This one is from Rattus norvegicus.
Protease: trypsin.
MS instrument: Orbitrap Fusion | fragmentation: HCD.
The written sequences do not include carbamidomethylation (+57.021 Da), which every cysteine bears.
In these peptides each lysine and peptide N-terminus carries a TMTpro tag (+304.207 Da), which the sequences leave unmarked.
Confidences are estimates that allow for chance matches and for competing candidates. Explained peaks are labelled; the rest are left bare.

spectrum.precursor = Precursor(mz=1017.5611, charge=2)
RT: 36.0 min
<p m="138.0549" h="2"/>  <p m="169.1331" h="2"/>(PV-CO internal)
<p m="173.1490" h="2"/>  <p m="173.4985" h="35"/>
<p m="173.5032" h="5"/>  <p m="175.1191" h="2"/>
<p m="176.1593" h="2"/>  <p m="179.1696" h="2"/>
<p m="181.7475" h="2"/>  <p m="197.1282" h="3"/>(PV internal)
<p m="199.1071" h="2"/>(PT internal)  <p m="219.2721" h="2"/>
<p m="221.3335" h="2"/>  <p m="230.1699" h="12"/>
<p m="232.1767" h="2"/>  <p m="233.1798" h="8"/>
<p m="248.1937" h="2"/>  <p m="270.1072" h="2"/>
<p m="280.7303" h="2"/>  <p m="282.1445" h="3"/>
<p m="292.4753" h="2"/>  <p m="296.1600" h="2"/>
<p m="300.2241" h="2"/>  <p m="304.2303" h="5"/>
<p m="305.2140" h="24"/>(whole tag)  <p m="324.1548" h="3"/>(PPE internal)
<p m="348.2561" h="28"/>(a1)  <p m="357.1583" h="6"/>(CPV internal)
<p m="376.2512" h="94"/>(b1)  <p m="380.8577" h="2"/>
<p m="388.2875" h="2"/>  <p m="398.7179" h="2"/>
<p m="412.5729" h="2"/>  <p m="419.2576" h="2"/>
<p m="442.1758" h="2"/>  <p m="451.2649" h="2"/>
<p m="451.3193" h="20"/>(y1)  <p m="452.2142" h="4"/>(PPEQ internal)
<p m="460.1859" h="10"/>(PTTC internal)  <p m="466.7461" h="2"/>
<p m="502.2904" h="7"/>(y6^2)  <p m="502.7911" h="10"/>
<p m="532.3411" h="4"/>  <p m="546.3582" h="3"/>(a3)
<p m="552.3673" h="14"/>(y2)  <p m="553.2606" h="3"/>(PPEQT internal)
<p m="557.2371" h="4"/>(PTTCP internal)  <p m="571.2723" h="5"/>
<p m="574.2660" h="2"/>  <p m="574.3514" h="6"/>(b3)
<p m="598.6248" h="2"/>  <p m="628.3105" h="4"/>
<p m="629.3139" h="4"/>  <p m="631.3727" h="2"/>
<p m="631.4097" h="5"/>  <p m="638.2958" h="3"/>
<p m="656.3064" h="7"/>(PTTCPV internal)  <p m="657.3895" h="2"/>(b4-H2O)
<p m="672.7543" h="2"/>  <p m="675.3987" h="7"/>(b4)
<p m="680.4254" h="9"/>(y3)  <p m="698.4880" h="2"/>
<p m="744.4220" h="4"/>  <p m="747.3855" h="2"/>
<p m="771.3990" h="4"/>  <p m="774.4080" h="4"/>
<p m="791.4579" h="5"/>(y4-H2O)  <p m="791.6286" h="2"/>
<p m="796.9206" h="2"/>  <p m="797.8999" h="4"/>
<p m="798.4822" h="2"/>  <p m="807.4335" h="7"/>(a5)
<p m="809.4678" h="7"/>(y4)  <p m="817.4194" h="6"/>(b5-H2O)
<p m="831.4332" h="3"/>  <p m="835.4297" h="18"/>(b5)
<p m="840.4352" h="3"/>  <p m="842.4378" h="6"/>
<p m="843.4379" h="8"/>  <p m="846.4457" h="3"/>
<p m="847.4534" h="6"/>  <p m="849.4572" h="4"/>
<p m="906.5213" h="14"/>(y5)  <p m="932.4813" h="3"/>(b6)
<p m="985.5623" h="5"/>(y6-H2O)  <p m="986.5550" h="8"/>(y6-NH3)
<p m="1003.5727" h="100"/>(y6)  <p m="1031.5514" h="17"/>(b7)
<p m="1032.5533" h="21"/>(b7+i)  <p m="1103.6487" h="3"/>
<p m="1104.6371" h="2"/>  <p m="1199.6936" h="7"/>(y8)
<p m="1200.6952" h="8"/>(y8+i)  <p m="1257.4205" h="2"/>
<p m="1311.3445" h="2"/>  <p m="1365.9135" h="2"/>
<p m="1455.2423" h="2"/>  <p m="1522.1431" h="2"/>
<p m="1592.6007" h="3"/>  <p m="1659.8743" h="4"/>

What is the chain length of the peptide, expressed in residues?
13 residues long.

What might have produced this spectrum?
APTTCPVPPEQTK (high, 99%)

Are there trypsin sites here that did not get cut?
The peptide contains none.